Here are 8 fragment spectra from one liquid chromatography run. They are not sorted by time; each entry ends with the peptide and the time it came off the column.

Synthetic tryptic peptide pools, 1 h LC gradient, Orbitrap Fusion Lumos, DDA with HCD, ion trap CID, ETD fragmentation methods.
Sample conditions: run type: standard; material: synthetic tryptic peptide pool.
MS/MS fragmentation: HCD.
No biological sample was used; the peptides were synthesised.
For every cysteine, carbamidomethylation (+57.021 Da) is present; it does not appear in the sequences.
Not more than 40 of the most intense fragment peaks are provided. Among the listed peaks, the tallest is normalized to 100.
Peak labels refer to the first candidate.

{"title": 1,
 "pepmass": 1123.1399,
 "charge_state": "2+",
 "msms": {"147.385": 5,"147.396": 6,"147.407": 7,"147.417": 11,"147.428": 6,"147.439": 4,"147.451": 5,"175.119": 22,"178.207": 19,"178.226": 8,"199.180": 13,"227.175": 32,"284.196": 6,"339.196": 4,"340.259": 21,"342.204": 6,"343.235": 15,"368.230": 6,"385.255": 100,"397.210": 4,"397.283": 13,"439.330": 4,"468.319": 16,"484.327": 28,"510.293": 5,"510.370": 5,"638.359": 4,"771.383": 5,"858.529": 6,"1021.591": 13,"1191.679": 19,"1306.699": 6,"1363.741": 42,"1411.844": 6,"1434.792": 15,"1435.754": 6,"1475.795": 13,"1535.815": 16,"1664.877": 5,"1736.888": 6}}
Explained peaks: 175.12 = y1, 199.18 = a2, 227.18 = b2, 284.20 = int. IVA, 340.26 = b3, 368.23 = y3-NH3, 385.26 = y3, 397.28 = int. IIVA, 439.33 = b4, 484.33 = y4, 510.37 = b5, 858.53 = y7, 1021.59 = y8, 1191.68 = y10, 1306.70 = y11, 1363.74 = y12, 1434.79 = y13, 1535.82 = y14, 1664.88 = y15
Best candidate: LIIVAAETAGN(deam)GLYNFIVPLR
Est. probability: 90%
Elution time: 59.1 minutes

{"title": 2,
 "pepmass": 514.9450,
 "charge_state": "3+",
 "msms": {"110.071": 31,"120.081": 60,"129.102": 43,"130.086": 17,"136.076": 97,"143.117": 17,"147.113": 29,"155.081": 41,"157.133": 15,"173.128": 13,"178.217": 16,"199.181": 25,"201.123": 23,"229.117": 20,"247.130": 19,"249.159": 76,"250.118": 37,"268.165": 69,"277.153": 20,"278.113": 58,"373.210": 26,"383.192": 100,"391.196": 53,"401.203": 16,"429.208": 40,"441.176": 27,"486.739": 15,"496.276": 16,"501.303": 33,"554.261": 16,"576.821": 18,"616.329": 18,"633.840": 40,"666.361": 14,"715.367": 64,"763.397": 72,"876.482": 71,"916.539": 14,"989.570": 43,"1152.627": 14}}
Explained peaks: 120.08 = imm F, 129.10 = y1-H2O, 130.09 = y1-NH3, 136.08 = imm Y, 147.11 = y1, 249.16 = a2, 250.12 = int. YN-CO, 277.15 = b2, 278.11 = int. YN, 373.21 = y3, 391.20 = b3, 441.18 = int. YNY, 501.30 = y4, 554.26 = b4, 576.82 = y9(2+), 616.33 = y5, 633.84 = y10(2+), 715.37 = y11(2+), 763.40 = y6, 876.48 = y7, 989.57 = y8, 1152.63 = y9
Best candidate: IYNYLIFDKPEK
Est. probability: 99%
Elution time: 37.5 minutes

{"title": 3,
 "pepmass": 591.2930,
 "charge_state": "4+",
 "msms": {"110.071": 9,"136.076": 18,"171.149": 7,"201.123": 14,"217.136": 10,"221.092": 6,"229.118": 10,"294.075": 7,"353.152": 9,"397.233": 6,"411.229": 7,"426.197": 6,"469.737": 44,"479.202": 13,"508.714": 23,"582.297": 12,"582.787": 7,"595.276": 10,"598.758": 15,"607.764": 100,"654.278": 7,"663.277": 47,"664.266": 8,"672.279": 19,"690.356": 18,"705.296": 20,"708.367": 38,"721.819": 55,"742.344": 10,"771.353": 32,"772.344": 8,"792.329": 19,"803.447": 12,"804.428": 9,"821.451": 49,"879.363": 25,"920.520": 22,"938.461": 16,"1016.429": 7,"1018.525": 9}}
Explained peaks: 110.07 = imm H, 201.12 = int. VE-CO, 229.12 = int. VE, 353.15 = y6(2+), 411.23 = b7(2+), 479.20 = y4, 508.71 = y9(2+), 598.76 = y11-H2O(2+), 607.76 = y11(2+), 663.28 = y12-H2O(2+), 672.28 = y12(2+), 690.36 = b6-H2O, 705.30 = y6, 708.37 = b6, 721.82 = y13(2+), 771.35 = y14(2+), 792.33 = y7, 803.45 = b7-H2O, 804.43 = b7-NH3, 821.45 = b7, 879.36 = y8, 920.52 = b8, 1016.43 = y9
Best candidate: QVHETLLVVEPTHSSPEGSCR
Est. probability: 99%
Elution time: 27.5 minutes

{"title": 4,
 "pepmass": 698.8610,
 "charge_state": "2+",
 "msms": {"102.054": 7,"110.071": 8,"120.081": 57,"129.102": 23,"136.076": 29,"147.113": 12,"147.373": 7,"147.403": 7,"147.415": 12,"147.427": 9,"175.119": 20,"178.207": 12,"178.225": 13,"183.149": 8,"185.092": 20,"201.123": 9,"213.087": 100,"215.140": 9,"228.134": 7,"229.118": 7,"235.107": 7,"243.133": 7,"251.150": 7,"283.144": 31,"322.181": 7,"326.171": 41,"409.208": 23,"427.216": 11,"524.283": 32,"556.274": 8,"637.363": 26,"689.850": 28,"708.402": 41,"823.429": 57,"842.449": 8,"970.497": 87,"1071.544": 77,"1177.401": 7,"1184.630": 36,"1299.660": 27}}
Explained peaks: 120.08 = imm F, 175.12 = y1, 185.09 = a2, 201.12 = int. DL-CO, 213.09 = b2, 215.14 = int. LT, 229.12 = int. DL, 326.17 = b3, 409.21 = b4-H2O, 427.22 = b4, 524.28 = y4, 556.27 = b5-H2O, 637.36 = y5, 689.85 = parent-H2O(2+), 708.40 = y6, 823.43 = y7, 970.50 = y8, 1071.54 = y9, 1184.63 = y10, 1299.66 = y11
Best candidate: PDLTFDAITTFR
Est. probability: 99%
Elution time: 47.2 minutes

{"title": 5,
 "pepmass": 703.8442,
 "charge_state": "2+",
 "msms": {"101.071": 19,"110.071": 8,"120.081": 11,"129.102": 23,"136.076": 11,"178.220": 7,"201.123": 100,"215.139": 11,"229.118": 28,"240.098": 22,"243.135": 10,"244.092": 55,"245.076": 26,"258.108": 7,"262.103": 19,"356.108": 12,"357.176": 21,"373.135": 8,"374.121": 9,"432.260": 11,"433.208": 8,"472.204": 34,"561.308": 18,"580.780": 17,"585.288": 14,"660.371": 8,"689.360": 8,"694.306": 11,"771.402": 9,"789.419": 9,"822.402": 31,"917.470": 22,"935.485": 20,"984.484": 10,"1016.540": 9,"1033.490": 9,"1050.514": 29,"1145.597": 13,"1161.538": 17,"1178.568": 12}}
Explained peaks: 101.07 = imm Q, 120.08 = imm F, 201.12 = a2, 229.12 = b2, 240.10 = int. EQ-H2O, 244.09 = y2-H2O, 245.08 = y2-NH3, 258.11 = int. EQ, 262.10 = y2, 357.18 = b3, 373.14 = y3-H2O, 374.12 = y3-NH3, 432.26 = int. KFGV, 433.21 = int. FGVE, 472.20 = b4, 580.78 = y10-H2O(2+), 585.29 = b5, 694.31 = y6, 822.40 = y7, 917.47 = b8, 935.49 = y8, 1016.54 = b9, 1033.49 = y9-NH3, 1050.51 = y9, 1145.60 = b10, 1161.54 = y10-NH3, 1178.57 = y10
Best candidate: DIQDLKFGVEQD
Est. probability: 99%
Elution time: 38.2 minutes

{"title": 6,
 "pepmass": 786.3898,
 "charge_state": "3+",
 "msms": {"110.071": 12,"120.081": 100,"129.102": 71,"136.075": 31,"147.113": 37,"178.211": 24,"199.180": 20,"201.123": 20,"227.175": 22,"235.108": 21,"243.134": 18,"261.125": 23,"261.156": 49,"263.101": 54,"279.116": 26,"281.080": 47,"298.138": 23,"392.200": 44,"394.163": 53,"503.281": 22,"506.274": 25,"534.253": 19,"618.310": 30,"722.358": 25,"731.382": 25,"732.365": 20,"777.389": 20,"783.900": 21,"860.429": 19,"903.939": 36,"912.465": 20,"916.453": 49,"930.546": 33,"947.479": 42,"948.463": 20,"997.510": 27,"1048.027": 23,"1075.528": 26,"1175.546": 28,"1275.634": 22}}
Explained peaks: 120.08 = imm F, 129.10 = y1-H2O, 136.08 = imm Y, 147.11 = y1, 201.12 = int. SL, 235.11 = a2, 243.13 = y4-H2O(2+), 261.16 = y2, 263.10 = b2, 503.28 = y4, 534.25 = b5, 618.31 = y5, 731.38 = y6, 783.90 = y13(2+), 860.43 = y7, 903.94 = y15-NH3(2+), 912.47 = y15(2+), 947.48 = y8, 997.51 = y17(2+), 1048.03 = y18(2+), 1075.53 = y9, 1275.63 = y11
Best candidate: FDTGLQEYKSLQSELDEINK
Est. probability: 99%
Elution time: 43.3 minutes

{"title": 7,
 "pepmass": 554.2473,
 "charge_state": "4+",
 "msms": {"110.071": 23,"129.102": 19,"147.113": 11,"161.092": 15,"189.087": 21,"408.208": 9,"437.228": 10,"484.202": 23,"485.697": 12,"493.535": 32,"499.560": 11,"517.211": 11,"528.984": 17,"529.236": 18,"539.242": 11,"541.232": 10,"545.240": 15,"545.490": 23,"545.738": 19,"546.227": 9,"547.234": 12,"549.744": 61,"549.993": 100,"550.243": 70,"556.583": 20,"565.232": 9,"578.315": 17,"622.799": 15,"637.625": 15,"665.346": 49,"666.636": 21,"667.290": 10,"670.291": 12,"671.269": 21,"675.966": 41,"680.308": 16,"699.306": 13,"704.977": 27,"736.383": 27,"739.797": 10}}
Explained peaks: 110.07 = imm H, 129.10 = y1-H2O, 147.11 = y1, 161.09 = y3(2+), 189.09 = b2, 408.21 = y4, 437.23 = y9(2+), 485.70 = b9(2+), 493.54 = b13(3+), 499.56 = y14(3+), 517.21 = b14(3+), 528.98 = y20(4+), 529.24 = y20(4+)+i, 546.23 = b15(3+), 547.23 = b5, 549.74 = parent-H2O(4+), 549.99 = parent-NH3(4+), 550.24 = parent-NH3(4+)+i, 556.58 = y16(3+), 565.23 = b16(3+), 578.32 = y6, 622.80 = y12(2+), 637.63 = y18(3+), 665.35 = y7, 671.27 = b12(2+), 675.97 = y19(3+), 680.31 = y13(2+), 704.98 = y20(3+), 736.38 = y8, 739.80 = b13(2+)
Best candidate: TSDKDGNHDNQEHASGISSSK
Est. probability: 99%
Elution time: 8.3 minutes

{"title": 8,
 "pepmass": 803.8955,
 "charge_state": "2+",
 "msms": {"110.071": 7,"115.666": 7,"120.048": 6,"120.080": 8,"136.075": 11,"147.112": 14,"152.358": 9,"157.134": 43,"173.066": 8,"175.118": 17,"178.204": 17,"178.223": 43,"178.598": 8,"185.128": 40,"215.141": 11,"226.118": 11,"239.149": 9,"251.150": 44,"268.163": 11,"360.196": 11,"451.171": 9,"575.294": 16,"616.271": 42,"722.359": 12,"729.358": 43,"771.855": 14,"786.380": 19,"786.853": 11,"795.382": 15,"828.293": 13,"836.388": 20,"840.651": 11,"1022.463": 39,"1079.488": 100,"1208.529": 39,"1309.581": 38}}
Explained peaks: 120.08 = imm F, 157.13 = a2, 175.12 = y1, 185.13 = b2, 215.14 = int. IT, 360.20 = y3, 575.29 = y5, 722.36 = y6, 795.38 = parent-NH3(2+), 836.39 = y7, 1022.46 = y9, 1079.49 = y10, 1208.53 = y11, 1309.58 = y12
Best candidate: AIITEGGENFSQGQR
Est. probability: 99%
Elution time: 27.2 minutes